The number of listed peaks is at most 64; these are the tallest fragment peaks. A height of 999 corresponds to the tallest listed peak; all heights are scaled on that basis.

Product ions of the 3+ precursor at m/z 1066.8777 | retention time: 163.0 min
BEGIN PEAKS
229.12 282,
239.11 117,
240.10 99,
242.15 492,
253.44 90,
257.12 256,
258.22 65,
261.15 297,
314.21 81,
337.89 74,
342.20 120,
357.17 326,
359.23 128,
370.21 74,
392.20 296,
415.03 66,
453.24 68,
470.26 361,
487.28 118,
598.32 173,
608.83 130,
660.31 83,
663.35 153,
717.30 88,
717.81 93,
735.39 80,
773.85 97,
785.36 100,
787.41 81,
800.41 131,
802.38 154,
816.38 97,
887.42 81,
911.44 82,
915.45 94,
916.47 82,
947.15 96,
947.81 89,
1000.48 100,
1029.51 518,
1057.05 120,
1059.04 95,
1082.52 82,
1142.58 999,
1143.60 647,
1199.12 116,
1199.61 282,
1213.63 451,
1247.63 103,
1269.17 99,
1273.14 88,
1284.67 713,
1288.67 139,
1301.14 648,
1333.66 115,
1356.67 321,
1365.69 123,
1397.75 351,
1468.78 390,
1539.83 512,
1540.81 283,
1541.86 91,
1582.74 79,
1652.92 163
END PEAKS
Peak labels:
ion	m/z
y2 +NK	261.15
y3 +M	392.20
y6 +SAL	663.35
y7 +H	800.41
y9 +TQ	1029.51
y10 +L	1142.58
y11 +A	1213.63
y12 +A	1284.67
y13 +I	1397.75
y14 +A	1468.78
y15 +A	1539.83
y16 +L	1652.92
y22^2	1199.12
y24^2 +GM[Oxidation]	1301.14
b2 +LD	229.12
b3 +I	342.20
b4 +Q	470.26
b5 +Q	598.32
b7 +GM[Oxidation]	802.38
b8 +L	915.45
y8-NH3	911.44
y25-NH3^2	1356.67
b4-NH3	453.24
b7-NH3	785.36
a3	314.21
IQ internal	242.15
QQ internal	257.12
DIQ internal	357.17
IQQ internal	370.21
Interpretation: LDIQQGM[Oxidation]LGDC[Carbamidomethyl]WLLAAIAALTQHSALMNK
Match confidence: 99%
Modified residues: oxidation on M7 and carbamidomethylation on C11
Chemical formula: C139H228N38O42S3
Precursor mass error: +2.4 ppm
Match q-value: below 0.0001
From protein: Uncharacterized protein (NEMVEDRAFT_v1g243450, A7S7W7)
Precursor neutral mass: 3197.611 Da
Stretches of unproven order: L1-D2, G6-M7, G9-L13, T21-Q22, S24-L26, N28-K29

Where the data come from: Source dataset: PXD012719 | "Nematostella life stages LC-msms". The specimen is from Nematostella vectensis. Protease for the digest: trypsin. Precursors were fragmented using HCD; instrument: Q Exactive.